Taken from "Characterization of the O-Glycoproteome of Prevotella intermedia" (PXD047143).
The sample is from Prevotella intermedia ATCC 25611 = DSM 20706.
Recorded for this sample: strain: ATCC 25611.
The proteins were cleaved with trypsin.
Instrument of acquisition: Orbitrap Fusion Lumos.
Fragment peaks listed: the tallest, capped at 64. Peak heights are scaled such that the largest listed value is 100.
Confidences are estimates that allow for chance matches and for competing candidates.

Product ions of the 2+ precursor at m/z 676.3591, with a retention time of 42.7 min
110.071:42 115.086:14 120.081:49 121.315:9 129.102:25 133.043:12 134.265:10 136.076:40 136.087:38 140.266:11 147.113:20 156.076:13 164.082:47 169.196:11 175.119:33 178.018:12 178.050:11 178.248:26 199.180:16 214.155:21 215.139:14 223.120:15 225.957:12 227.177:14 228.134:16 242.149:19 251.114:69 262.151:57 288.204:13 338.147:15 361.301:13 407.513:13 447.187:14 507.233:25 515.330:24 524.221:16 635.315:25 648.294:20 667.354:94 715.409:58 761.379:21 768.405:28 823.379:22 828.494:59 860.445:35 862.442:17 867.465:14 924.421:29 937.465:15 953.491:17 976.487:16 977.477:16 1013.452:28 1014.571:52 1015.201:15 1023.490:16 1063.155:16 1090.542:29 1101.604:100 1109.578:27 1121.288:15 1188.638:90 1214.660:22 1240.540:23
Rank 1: (+26)-HSSWLAEVQIR
How sure: 0.85
Runners-up: other (prob. 0.15)
Modifications: an acetaldehyde adduct on the N-terminus | Mass error: -0.6 ppm | Explained intensity: 48% | Backbone bonds with an ion: 8 of 10 | Precursor neutral mass: 1350.704 Da | Stretches of unproven order: A6-E7, V8-Q9
Labelled peaks: imm H (110.071); a1 (136.087); b1 (164.082); y1 (175.119); internal-QI-CO (214.155); a2 (223.120); internal-VQ (228.134); internal-QI (242.149); b2 (251.114); y2 (288.204); b3 (338.147); y4 (515.330); b4 (524.221); precursor-H2O 2+ (667.354); y6 (715.409); y7 (828.494); y8 (1014.571); y9 (1101.604); y10 (1188.638)